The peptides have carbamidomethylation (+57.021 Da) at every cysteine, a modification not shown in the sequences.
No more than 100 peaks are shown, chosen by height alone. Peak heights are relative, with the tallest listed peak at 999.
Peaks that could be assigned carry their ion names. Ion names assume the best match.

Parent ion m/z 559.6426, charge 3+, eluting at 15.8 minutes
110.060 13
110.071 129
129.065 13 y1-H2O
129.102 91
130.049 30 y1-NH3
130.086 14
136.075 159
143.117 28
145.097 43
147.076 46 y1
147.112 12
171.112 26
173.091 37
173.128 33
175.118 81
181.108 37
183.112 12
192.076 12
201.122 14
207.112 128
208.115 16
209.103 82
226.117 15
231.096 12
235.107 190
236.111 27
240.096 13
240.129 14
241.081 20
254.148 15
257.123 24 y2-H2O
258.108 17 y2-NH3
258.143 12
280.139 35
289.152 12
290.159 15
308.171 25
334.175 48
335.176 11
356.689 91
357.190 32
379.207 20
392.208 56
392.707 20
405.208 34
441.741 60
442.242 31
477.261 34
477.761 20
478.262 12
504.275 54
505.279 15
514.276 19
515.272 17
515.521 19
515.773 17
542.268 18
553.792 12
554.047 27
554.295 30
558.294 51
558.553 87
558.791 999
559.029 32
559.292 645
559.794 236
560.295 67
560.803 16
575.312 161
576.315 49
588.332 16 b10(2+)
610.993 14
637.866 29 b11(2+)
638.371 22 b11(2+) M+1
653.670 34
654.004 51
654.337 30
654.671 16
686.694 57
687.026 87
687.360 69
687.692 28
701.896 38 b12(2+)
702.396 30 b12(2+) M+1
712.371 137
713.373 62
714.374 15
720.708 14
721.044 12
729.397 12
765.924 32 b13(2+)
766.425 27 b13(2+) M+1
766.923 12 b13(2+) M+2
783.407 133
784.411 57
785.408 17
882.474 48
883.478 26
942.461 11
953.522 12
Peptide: KRPAPQQIQQVQQQ [probable, 85%]
Modifications: none
Formula: C71H121N25O22
Calculated monoisotopic mass: 1675.9118 Da
Explained intensity: 6%
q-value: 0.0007
Species: Homo sapiens
Measured neutral mass: 1675.906 Da
Peptide ends: one end was not made by the enzyme

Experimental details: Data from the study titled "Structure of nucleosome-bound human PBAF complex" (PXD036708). Species: Homo sapiens. Experimental condition: strain: Expi293F; material: purified recombinant PBAF complex bound to acetylated nucleosome; treatment: DSS cross-linking with ADP-BeF3. Digestion protease: trypsin. Which instrument and fragmentation? Q Exactive and HCD.